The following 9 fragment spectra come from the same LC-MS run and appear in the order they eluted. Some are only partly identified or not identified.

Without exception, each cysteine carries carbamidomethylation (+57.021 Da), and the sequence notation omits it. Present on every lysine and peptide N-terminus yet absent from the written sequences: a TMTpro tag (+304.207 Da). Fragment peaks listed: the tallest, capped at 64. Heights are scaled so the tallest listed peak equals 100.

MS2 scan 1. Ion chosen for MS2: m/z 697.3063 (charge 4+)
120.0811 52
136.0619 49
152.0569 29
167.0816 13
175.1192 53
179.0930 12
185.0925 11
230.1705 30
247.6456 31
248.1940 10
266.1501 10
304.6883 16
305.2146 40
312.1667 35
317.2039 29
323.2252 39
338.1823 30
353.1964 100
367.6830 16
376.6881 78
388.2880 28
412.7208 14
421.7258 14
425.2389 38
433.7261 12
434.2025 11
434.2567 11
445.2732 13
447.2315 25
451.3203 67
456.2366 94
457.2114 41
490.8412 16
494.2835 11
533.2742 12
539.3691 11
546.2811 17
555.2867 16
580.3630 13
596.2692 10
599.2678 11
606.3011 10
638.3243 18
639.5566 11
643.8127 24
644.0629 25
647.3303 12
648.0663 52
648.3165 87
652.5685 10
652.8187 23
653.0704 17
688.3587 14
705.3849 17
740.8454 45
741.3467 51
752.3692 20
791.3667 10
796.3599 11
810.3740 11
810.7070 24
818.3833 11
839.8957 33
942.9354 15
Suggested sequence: ERDHS[Phospho]PTPSVFNS[Phospho]DEERYR as its M+1 isotope [probable, 85%]; or ERDHS[Phospho]PTPS[Phospho]VFNSDEERYR as its M+1 isotope [outside chance, 10%]
The fragments leave the site open.
Annotated peaks (top candidate):
120.0811 52 Imm-F
136.0619 49 n/a
152.0569 29 n/a
167.0816 13 int(PS-H2O)
175.1192 53 y1
179.0930 12 n/a
185.0925 11 int(PS)
230.1705 30 n/a
247.6456 31 y3²⁺
248.1940 10 n/a
266.1501 10 n/a
304.6883 16 n/a
305.2146 40 whole tag
312.1667 35 y4²⁺
317.2039 29 n/a
323.2252 39 n/a
338.1823 30 y2
353.1964 100 b3²⁺
367.6830 16 y5-H2O²⁺
376.6881 78 y5²⁺
388.2880 28 n/a
412.7208 14 b4-H2O²⁺
421.7258 14 b4²⁺
425.2389 38 n/a
433.7261 12 n/a
434.2025 11 y6²⁺
434.2567 11 b1
445.2732 13 n/a
447.2315 25 n/a
451.3203 67 n/a
456.2366 94 b5-H3PO4²⁺
457.2114 41 n/a
490.8412 16 n/a
494.2835 11 y3
533.2742 12 n/a
539.3691 11 n/a
546.2811 17 n/a
555.2867 16 b7-H3PO4²⁺
580.3630 13 n/a
596.2692 10 n/a
599.2678 11 y9-H3PO4²⁺
606.3011 10 y4-NH3
638.3243 18 n/a
639.5566 11 n/a
643.8127 24 n/a
644.0629 25 n/a
647.3303 12 b9-H3PO4²⁺
648.0663 52 n/a
648.3165 87 n/a
652.5685 10 n/a
652.8187 23 n/a
653.0704 17 n/a
688.3587 14 b3-NH3
705.3849 17 b3
740.8454 45 y12-H3PO4²⁺
741.3467 51 y12-H3PO4²⁺ M+1
752.3692 20 y5
791.3667 10 y13-H3PO4²⁺
796.3599 11 n/a
810.3740 11 b11-H2O²⁺
810.7070 24 n/a
818.3833 11 n/a
839.8957 33 y14-H3PO4²⁺
942.9354 15 n/a

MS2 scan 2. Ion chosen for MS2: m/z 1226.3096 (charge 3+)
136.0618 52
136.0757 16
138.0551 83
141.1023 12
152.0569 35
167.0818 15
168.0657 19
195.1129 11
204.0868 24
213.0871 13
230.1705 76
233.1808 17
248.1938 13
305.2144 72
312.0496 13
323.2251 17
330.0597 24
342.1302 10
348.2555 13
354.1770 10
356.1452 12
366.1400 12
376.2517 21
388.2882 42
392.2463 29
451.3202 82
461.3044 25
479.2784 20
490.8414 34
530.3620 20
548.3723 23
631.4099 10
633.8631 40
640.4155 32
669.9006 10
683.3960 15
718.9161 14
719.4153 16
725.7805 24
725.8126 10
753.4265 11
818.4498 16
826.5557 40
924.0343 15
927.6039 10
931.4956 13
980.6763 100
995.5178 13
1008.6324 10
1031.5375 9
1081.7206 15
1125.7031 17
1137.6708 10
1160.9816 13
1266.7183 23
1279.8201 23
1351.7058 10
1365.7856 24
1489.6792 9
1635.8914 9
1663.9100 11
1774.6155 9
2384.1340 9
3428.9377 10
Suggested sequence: SSPKEEVAS[Phospho]EPEEAAS[Phospho]PTTPKK as its M+1 isotope [secure, 98%]
Annotated peaks:
136.0618 52 n/a
136.0757 16 n/a
138.0551 83 n/a
141.1023 12 n/a
152.0569 35 n/a
167.0818 15 n/a
168.0657 19 n/a
195.1129 11 n/a
204.0868 24 n/a
213.0871 13 n/a
230.1705 76 n/a
233.1808 17 n/a
248.1938 13 n/a
305.2144 72 whole tag
312.0496 13 n/a
323.2251 17 n/a
330.0597 24 n/a
342.1302 10 n/a
348.2555 13 n/a
354.1770 10 n/a
356.1452 12 int(EPE)
366.1400 12 n/a
376.2517 21 n/a
388.2882 42 n/a
392.2463 29 b1
451.3202 82 y1
461.3044 25 n/a
479.2784 20 b2
490.8414 34 y3²⁺
530.3620 20 n/a
548.3723 23 n/a
631.4099 10 y6-H2O²⁺
633.8631 40 b6²⁺
640.4155 32 y6²⁺
669.9006 10 n/a
683.3960 15 b7²⁺
718.9161 14 b8²⁺
719.4153 16 b8²⁺ M+1
725.7805 24 n/a
725.8126 10 n/a
753.4265 11 b9-H3PO4²⁺
818.4498 16 n/a
826.5557 40 n/a
924.0343 15 n/a
927.6039 10 n/a
931.4956 13 n/a
980.6763 100 y3
995.5178 13 b13-H3PO4²⁺
1008.6324 10 b4
1031.5375 9 n/a
1081.7206 15 y4
1125.7031 17 n/a
1137.6708 10 b5
1160.9816 13 n/a
1266.7183 23 b6
1279.8201 23 y6
1351.7058 10 n/a
1365.7856 24 b7
1489.6792 9 n/a
1635.8914 9 n/a
1663.9100 11 n/a
1774.6155 9 n/a
2384.1340 9 n/a
3428.9377 10 n/a

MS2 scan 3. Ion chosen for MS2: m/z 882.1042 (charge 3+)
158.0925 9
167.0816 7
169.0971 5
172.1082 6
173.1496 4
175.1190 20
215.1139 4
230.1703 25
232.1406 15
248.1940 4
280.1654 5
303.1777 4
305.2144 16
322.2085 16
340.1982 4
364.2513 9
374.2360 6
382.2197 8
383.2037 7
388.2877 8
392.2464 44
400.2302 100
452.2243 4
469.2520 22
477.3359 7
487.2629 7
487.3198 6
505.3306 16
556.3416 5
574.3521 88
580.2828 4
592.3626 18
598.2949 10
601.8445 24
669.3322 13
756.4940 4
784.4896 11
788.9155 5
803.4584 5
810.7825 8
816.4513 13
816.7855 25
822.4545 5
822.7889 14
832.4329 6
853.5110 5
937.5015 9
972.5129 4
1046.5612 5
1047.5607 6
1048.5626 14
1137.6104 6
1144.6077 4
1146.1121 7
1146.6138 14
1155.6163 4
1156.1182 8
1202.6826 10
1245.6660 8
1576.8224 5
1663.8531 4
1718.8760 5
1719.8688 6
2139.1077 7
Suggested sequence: SLS[Phospho]PLSGTTDTKAES[Phospho]PAGR as its M+1 isotope [secure, 98%]
Annotated peaks:
158.0925 9 y1-NH3
167.0816 7 n/a
169.0971 5 int(PA)
172.1082 6 n/a
173.1496 4 n/a
175.1190 20 y1
215.1139 4 y2-NH3
230.1703 25 n/a
232.1406 15 y2
248.1940 4 n/a
280.1654 5 n/a
303.1777 4 y3
305.2144 16 whole tag
322.2085 16 n/a
340.1982 4 n/a
364.2513 9 a1
374.2360 6 n/a
382.2197 8 y4-H2O
383.2037 7 y4-NH3
388.2877 8 n/a
392.2464 44 b1
400.2302 100 y4
452.2243 4 n/a
469.2520 22 y5-H3PO4
477.3359 7 a2
487.2629 7 n/a
487.3198 6 b2-H2O
505.3306 16 b2
556.3416 5 n/a
574.3521 88 b3-H3PO4
580.2828 4 n/a
592.3626 18 n/a
598.2949 10 y6-H3PO4
601.8445 24 y9-H3PO4²⁺
669.3322 13 y7-H3PO4
756.4940 4 n/a
784.4896 11 b5-H3PO4
788.9155 5 y13-H3PO4²⁺
803.4584 5 n/a
810.7825 8 n/a
816.4513 13 n/a
816.7855 25 n/a
822.4545 5 n/a
822.7889 14 n/a
832.4329 6 y14-H3PO4²⁺
853.5110 5 n/a
937.5015 9 y16-H3PO4²⁺
972.5129 4 n/a
1046.5612 5 n/a
1047.5607 6 n/a
1048.5626 14 n/a
1137.6104 6 n/a
1144.6077 4 n/a
1146.1121 7 n/a
1146.6138 14 n/a
1155.6163 4 n/a
1156.1182 8 n/a
1202.6826 10 y9-H3PO4
1245.6660 8 b10-H3PO4
1576.8224 5 y13-H3PO4
1663.8531 4 y14-H3PO4
1718.8760 5 n/a
1719.8688 6 n/a
2139.1077 7 n/a

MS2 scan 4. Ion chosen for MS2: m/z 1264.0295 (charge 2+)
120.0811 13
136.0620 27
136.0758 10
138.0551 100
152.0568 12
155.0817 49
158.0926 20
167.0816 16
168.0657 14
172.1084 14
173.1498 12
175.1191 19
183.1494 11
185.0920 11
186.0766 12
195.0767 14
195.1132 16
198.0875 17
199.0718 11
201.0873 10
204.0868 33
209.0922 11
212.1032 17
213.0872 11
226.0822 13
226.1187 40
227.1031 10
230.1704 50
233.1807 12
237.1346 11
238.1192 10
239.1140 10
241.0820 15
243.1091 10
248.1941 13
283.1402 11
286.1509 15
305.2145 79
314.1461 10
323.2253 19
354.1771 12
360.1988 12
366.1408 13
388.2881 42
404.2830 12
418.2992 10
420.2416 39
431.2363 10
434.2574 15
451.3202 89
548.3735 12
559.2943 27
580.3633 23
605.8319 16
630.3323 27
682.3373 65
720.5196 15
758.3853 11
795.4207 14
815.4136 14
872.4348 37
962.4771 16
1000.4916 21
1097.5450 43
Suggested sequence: DFDIS[Phospho]EQNDS[Phospho]SDEEK as its M+1 isotope [outside chance, 25%]; or DFDIS[Phospho]EQNDSS[Phospho]DEEK as its M+1 isotope [outside chance, 20%]; or DFDISEQNDS[Phospho]S[Phospho]DEEK as its M+1 isotope [outside chance, 15%]
The fragments leave the site open.
Annotated peaks (top candidate):
120.0811 13 Imm-F
136.0620 27 n/a
136.0758 10 n/a
138.0551 100 n/a
152.0568 12 n/a
155.0817 49 n/a
158.0926 20 n/a
167.0816 16 n/a
168.0657 14 n/a
172.1084 14 n/a
173.1498 12 n/a
175.1191 19 n/a
183.1494 11 n/a
185.0920 11 n/a
186.0766 12 n/a
195.0767 14 n/a
195.1132 16 n/a
198.0875 17 n/a
199.0718 11 n/a
201.0873 10 n/a
204.0868 33 n/a
209.0922 11 n/a
212.1032 17 n/a
213.0872 11 n/a
226.0822 13 n/a
226.1187 40 n/a
227.1031 10 n/a
230.1704 50 n/a
233.1807 12 n/a
237.1346 11 n/a
238.1192 10 n/a
239.1140 10 n/a
241.0820 15 n/a
243.1091 10 n/a
248.1941 13 n/a
283.1402 11 n/a
286.1509 15 n/a
305.2145 79 whole tag
314.1461 10 n/a
323.2253 19 n/a
354.1771 12 n/a
360.1988 12 n/a
366.1408 13 n/a
388.2881 42 n/a
404.2830 12 n/a
418.2992 10 n/a
420.2416 39 b1
431.2363 10 n/a
434.2574 15 n/a
451.3202 89 y1
548.3735 12 n/a
559.2943 27 n/a
580.3633 23 y2
605.8319 16 n/a
630.3323 27 n/a
682.3373 65 b3
720.5196 15 n/a
758.3853 11 n/a
795.4207 14 b4
815.4136 14 n/a
872.4348 37 n/a
962.4771 16 n/a
1000.4916 21 n/a
1097.5450 43 n/a

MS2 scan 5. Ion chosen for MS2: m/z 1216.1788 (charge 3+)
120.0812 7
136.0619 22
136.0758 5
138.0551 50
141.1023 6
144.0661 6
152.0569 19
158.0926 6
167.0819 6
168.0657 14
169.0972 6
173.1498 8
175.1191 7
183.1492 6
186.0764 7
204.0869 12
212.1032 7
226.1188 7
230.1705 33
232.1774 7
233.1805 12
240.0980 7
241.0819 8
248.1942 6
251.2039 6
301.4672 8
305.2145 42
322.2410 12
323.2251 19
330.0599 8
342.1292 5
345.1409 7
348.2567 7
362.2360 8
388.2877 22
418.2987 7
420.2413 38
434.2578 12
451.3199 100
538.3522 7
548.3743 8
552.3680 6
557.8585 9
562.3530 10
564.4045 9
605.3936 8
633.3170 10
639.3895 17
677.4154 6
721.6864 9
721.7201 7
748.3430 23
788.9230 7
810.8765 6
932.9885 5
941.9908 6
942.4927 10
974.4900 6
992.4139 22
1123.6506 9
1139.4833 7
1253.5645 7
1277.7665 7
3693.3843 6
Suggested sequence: DSGS[Phospho]DEDFLM[Oxidation]EDDDDS[Phospho]DYGSSKK as its M+1 isotope [favoured, 70%]; or DS[Phospho]GSDEDFLM[Oxidation]EDDDDS[Phospho]DYGSSKK as its M+1 isotope [outside chance, 10%]
The fragments leave the site open.
Annotated peaks (top candidate):
120.0812 7 Imm-F
136.0619 22 n/a
136.0758 5 Imm-Y
138.0551 50 n/a
141.1023 6 n/a
144.0661 6 n/a
152.0569 19 n/a
158.0926 6 n/a
167.0819 6 n/a
168.0657 14 n/a
169.0972 6 n/a
173.1498 8 n/a
175.1191 7 n/a
183.1492 6 n/a
186.0764 7 n/a
204.0869 12 n/a
212.1032 7 n/a
226.1188 7 n/a
230.1705 33 n/a
232.1774 7 n/a
233.1805 12 n/a
240.0980 7 n/a
241.0819 8 n/a
248.1942 6 n/a
251.2039 6 n/a
301.4672 8 n/a
305.2145 42 whole tag
322.2410 12 n/a
323.2251 19 n/a
330.0599 8 n/a
342.1292 5 n/a
345.1409 7 n/a
348.2567 7 n/a
362.2360 8 n/a
388.2877 22 n/a
418.2987 7 n/a
420.2413 38 b1
434.2578 12 n/a
451.3199 100 y1
538.3522 7 n/a
548.3743 8 n/a
552.3680 6 n/a
557.8585 9 y5²⁺
562.3530 10 n/a
564.4045 9 n/a
605.3936 8 n/a
633.3170 10 b4-H3PO4
639.3895 17 y6²⁺
677.4154 6 n/a
721.6864 9 n/a
721.7201 7 n/a
748.3430 23 b5-H3PO4
788.9230 7 y9-H3PO4²⁺
810.8765 6 n/a
932.9885 5 n/a
941.9908 6 n/a
942.4927 10 n/a
974.4900 6 n/a
992.4139 22 b7-H3PO4
1123.6506 9 n/a
1139.4833 7 b8-H3PO4
1253.5645 7 n/a
1277.7665 7 y6
3693.3843 6 n/a

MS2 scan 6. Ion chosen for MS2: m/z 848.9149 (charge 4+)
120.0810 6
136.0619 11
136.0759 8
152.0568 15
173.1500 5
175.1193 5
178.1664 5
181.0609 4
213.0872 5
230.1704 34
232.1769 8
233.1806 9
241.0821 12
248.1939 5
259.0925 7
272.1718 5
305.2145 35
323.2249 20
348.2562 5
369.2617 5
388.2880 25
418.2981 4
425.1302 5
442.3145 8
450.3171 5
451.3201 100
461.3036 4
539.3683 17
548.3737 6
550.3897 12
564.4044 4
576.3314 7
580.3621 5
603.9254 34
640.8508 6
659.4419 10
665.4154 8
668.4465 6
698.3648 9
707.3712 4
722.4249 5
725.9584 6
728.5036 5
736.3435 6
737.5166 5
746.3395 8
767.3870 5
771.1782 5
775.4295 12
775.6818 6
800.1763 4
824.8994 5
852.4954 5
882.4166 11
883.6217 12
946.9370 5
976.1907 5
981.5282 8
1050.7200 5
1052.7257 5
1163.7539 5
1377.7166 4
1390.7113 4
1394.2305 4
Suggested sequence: KESES[Phospho]EDS[Phospho]S[Phospho]DDEPLIKK [uncertain, 50%]; or KES[Phospho]ESEDS[Phospho]S[Phospho]DDEPLIKK [uncertain, 45%]
The fragments leave the site open.
Annotated peaks (top candidate):
120.0810 6 n/a
136.0619 11 n/a
136.0759 8 n/a
152.0568 15 n/a
173.1500 5 n/a
175.1193 5 n/a
178.1664 5 n/a
181.0609 4 n/a
213.0872 5 n/a
230.1704 34 n/a
232.1769 8 n/a
233.1806 9 n/a
241.0821 12 n/a
248.1939 5 n/a
259.0925 7 n/a
272.1718 5 n/a
305.2145 35 whole tag
323.2249 20 n/a
348.2562 5 n/a
369.2617 5 b1²⁺
388.2880 25 n/a
418.2981 4 n/a
425.1302 5 n/a
442.3145 8 y2²⁺
450.3171 5 n/a
451.3201 100 y1
461.3036 4 n/a
539.3683 17 n/a
548.3737 6 n/a
550.3897 12 n/a
564.4044 4 n/a
576.3314 7 b5-H3PO4²⁺
580.3621 5 n/a
603.9254 34 y5²⁺
640.8508 6 b6-H3PO4²⁺
659.4419 10 y6-H2O²⁺
665.4154 8 n/a
668.4465 6 y6²⁺
698.3648 9 b7-H3PO4²⁺
707.3712 4 n/a
722.4249 5 n/a
725.9584 6 y7²⁺
728.5036 5 n/a
736.3435 6 n/a
737.5166 5 b1
746.3395 8 n/a
767.3870 5 n/a
771.1782 5 n/a
775.4295 12 n/a
775.6818 6 n/a
800.1763 4 n/a
824.8994 5 n/a
852.4954 5 n/a
882.4166 11 n/a
883.6217 12 y2
946.9370 5 n/a
976.1907 5 n/a
981.5282 8 n/a
1050.7200 5 n/a
1052.7257 5 n/a
1163.7539 5 n/a
1377.7166 4 n/a
1390.7113 4 n/a
1394.2305 4 n/a

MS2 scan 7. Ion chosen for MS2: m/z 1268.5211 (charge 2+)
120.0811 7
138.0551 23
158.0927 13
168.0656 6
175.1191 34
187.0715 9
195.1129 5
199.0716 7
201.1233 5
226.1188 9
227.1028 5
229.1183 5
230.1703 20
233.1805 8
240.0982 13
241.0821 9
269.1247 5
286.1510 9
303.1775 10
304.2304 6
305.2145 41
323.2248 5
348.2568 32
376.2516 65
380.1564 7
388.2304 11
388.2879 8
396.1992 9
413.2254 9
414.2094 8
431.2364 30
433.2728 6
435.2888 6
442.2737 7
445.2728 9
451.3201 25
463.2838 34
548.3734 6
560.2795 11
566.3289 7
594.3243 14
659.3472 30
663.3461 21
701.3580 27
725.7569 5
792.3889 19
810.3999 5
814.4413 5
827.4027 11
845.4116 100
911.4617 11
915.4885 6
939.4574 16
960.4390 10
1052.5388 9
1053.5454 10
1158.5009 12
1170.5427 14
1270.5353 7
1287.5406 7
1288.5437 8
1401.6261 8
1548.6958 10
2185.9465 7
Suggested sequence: ASMS[Phospho]EFLES[Phospho]EDGEVEQQR as its M+1 isotope [secure, 99%]
Annotated peaks:
120.0811 7 Imm-F
138.0551 23 n/a
158.0927 13 y1-NH3
168.0656 6 n/a
175.1191 34 y1
187.0715 9 int(GE)
195.1129 5 n/a
199.0716 7 n/a
201.1233 5 int(EV-CO)
226.1188 9 n/a
227.1028 5 n/a
229.1183 5 int(EV)
230.1703 20 n/a
233.1805 8 n/a
240.0982 13 n/a
241.0821 9 n/a
269.1247 5 n/a
286.1510 9 y2-NH3
303.1775 10 y2
304.2304 6 n/a
305.2145 41 whole tag
323.2248 5 n/a
348.2568 32 a1
376.2516 65 b1
380.1564 7 n/a
388.2304 11 n/a
388.2879 8 n/a
396.1992 9 n/a
413.2254 9 y3-H2O
414.2094 8 y3-NH3
431.2364 30 y3
433.2728 6 n/a
435.2888 6 a2
442.2737 7 n/a
445.2728 9 b2-H2O
451.3201 25 n/a
463.2838 34 b2
548.3734 6 n/a
560.2795 11 y4
566.3289 7 a3
594.3243 14 b3
659.3472 30 y5
663.3461 21 b4-H3PO4
701.3580 27 n/a
725.7569 5 n/a
792.3889 19 b5-H3PO4
810.3999 5 n/a
814.4413 5 n/a
827.4027 11 y7-H2O
845.4116 100 y7
911.4617 11 n/a
915.4885 6 n/a
939.4574 16 b6-H3PO4
960.4390 10 y8
1052.5388 9 b7-H3PO4
1053.5454 10 b7-H3PO4 M+1
1158.5009 12 y10-H3PO4
1170.5427 14 n/a
1270.5353 7 n/a
1287.5406 7 y11-H3PO4
1288.5437 8 y11-H3PO4 M+1
1401.6261 8 n/a
1548.6958 10 n/a
2185.9465 7 n/a

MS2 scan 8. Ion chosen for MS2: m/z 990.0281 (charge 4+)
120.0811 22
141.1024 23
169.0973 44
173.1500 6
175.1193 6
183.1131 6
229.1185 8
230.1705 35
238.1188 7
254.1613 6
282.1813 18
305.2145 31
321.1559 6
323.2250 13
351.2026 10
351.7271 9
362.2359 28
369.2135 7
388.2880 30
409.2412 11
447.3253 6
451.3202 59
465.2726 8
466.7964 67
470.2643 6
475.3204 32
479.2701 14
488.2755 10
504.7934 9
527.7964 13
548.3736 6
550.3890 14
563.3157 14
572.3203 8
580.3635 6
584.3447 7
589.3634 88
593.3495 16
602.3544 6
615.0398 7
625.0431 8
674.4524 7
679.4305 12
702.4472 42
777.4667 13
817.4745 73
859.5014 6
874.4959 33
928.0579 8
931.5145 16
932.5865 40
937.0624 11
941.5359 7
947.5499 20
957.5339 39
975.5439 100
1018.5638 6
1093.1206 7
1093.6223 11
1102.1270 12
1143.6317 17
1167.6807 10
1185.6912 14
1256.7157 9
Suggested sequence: GLNLDGTPALSTLGGFS[Phospho]PASKPSS[Phospho]PREVK as its M+1 isotope [uncertain, 50%]; or GLNLDGTPALST[Phospho]LGGFSPASKPSS[Phospho]PREVK as its M+1 isotope [outside chance, 20%]; or GLNLDGTPALS[Phospho]TLGGFSPASKPSS[Phospho]PREVK as its M+1 isotope [outside chance, 20%]
The fragments leave the site open.
Annotated peaks (top candidate):
120.0811 22 Imm-F
141.1024 23 int(PA-CO)
169.0973 44 int(PA)
173.1500 6 n/a
175.1193 6 n/a
183.1131 6 n/a
229.1185 8 int(LD)
230.1705 35 n/a
238.1188 7 n/a
254.1613 6 int(PR)
282.1813 18 int(PAL)
305.2145 31 whole tag
321.1559 6 n/a
323.2250 13 n/a
351.2026 10 n/a
351.7271 9 n/a
362.2359 28 b1
369.2135 7 int(PALS)
388.2880 30 n/a
409.2412 11 n/a
447.3253 6 a2
451.3202 59 y1
465.2726 8 n/a
466.7964 67 y5²⁺
470.2643 6 int(PALST)
475.3204 32 b2
479.2701 14 n/a
488.2755 10 n/a
504.7934 9 n/a
527.7964 13 n/a
548.3736 6 n/a
550.3890 14 y2
563.3157 14 n/a
572.3203 8 n/a
580.3635 6 n/a
584.3447 7 n/a
589.3634 88 b3
593.3495 16 y8-H3PO4²⁺
602.3544 6 n/a
615.0398 7 n/a
625.0431 8 n/a
674.4524 7 a4
679.4305 12 y3
702.4472 42 b4
777.4667 13 n/a
817.4745 73 b5
859.5014 6 n/a
874.4959 33 b6
928.0579 8 n/a
931.5145 16 n/a
932.5865 40 y5
937.0624 11 y12-H3PO4²⁺
941.5359 7 n/a
947.5499 20 a7
957.5339 39 b7-H2O
975.5439 100 b7
1018.5638 6 n/a
1093.1206 7 n/a
1093.6223 11 n/a
1102.1270 12 n/a
1143.6317 17 b9
1167.6807 10 n/a
1185.6912 14 y8-H3PO4
1256.7157 9 b10

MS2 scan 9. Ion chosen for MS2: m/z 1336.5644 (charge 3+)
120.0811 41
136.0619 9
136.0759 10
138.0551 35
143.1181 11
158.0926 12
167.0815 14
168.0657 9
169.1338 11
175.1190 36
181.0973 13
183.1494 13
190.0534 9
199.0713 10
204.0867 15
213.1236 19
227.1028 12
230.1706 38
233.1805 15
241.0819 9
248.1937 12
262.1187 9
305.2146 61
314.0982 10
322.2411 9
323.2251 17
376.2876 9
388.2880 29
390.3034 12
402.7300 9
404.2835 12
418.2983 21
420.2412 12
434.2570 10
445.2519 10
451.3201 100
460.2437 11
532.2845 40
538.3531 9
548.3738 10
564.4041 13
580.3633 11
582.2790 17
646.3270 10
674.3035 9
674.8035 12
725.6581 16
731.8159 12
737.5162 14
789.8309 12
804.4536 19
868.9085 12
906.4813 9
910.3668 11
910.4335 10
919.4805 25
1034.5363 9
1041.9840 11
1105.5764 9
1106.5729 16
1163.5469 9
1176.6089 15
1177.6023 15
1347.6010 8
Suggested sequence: VREDDEDS[Phospho]DDDGS[Phospho]DEEIDESLAAQFLNSGNVR as its M+2 isotope [uncertain, 45%]; or VREDDEDS[Phospho]DDDGSDEEIDES[Phospho]LAAQFLNSGNVR as its M+2 isotope [uncertain, 40%]
The fragments leave the site open.
Annotated peaks (top candidate):
120.0811 41 Imm-F
136.0619 9 n/a
136.0759 10 n/a
138.0551 35 n/a
143.1181 11 n/a
158.0926 12 y1-NH3
167.0815 14 n/a
168.0657 9 n/a
169.1338 11 n/a
175.1190 36 y1
181.0973 13 n/a
183.1494 13 n/a
190.0534 9 n/a
199.0713 10 n/a
204.0867 15 n/a
213.1236 19 n/a
227.1028 12 n/a
230.1706 38 n/a
233.1805 15 n/a
241.0819 9 n/a
248.1937 12 n/a
262.1187 9 n/a
305.2146 61 whole tag
314.0982 10 n/a
322.2411 9 n/a
323.2251 17 n/a
376.2876 9 a1
388.2880 29 n/a
390.3034 12 n/a
402.7300 9 b4²⁺
404.2835 12 b1
418.2983 21 n/a
420.2412 12 n/a
434.2570 10 n/a
445.2519 10 y4
451.3201 100 n/a
460.2437 11 b5²⁺
532.2845 40 y5
538.3531 9 n/a
548.3738 10 n/a
564.4041 13 n/a
580.3633 11 n/a
582.2790 17 b7²⁺
646.3270 10 y6
674.3035 9 b9-H3PO4²⁺
674.8035 12 b9-H3PO4²⁺ M+1
725.6581 16 n/a
731.8159 12 b10-H3PO4²⁺
737.5162 14 n/a
789.8309 12 n/a
804.4536 19 b4
868.9085 12 n/a
906.4813 9 y8
910.3668 11 n/a
910.4335 10 n/a
919.4805 25 b5
1034.5363 9 y9
1041.9840 11 n/a
1105.5764 9 y10
1106.5729 16 y10 M+1
1163.5469 9 b7
1176.6089 15 y11
1177.6023 15 y11 M+1
1347.6010 8 b9-H3PO4

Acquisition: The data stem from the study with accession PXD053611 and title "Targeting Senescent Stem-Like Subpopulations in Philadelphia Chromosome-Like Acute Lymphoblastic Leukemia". The sample is from Mus musculus. Sample conditions: run type: fraction series; material: leukemia cells from xenograft; health: CRLF2-rearranged Ph-like B-cell acute lymphoblastic leukemia; treatment: ruxolitinib in vivo; extract: TiO2 phosphopeptide enrichment; mixed channels: ruxolitinib 0, 3, 7, 28, 56 days in two xenograft models; fraction: 7. Enzyme used for proteolysis: trypsin. Setup: Q Exactive HF, HCD.